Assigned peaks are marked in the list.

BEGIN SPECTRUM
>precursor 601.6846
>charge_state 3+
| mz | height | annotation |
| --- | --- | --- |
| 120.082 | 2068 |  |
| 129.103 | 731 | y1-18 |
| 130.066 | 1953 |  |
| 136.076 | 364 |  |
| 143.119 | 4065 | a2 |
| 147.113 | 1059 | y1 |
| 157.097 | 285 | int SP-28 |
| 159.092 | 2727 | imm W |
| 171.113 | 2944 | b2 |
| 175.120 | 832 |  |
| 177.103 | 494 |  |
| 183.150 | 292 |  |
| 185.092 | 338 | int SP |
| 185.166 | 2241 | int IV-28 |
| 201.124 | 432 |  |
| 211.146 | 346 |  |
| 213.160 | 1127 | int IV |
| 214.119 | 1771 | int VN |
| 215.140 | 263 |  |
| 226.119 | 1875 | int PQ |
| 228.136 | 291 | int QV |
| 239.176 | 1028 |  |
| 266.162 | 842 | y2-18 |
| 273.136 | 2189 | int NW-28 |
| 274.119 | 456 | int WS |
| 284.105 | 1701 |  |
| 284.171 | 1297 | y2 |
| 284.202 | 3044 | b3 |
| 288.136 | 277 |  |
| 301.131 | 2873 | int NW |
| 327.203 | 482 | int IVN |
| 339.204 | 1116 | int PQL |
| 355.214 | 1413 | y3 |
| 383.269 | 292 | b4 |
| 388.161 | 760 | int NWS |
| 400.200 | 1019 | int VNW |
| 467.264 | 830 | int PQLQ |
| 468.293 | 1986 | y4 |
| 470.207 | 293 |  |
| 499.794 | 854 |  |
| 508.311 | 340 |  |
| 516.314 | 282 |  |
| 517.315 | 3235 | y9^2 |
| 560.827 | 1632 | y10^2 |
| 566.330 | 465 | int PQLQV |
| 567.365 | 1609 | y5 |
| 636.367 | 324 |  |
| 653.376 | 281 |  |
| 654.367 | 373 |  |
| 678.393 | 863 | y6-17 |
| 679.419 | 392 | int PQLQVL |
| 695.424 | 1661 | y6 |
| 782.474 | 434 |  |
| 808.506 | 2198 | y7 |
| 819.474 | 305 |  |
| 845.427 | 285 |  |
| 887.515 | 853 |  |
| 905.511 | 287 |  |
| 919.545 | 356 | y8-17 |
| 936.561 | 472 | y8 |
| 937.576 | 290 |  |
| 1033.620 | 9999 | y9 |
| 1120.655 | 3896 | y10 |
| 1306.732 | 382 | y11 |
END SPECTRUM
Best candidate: GLIVNWSPQLQVLAHK
Conf.: 0.99
Molecular formula: C84H135N23O21; Calculated mass: 1802.0203 Da; Precursor mass error: +6.5 ppm; Bond coverage: 14 of 15; Neutral mass: 1802.032 Da; Order not fixed by the main ion series: G1-L2

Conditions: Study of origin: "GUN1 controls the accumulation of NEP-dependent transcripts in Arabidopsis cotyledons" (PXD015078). Taxon: Arabidopsis thaliana. Conditions of this sample: strain: Col-0; genotype: wild type; material: seedlings (cotyledons); treatment: none (no lincomycin); time: 6 days after sowing; extract: soluble protein fraction. Cleaved with trypsin. Which instrument? Q Exactive.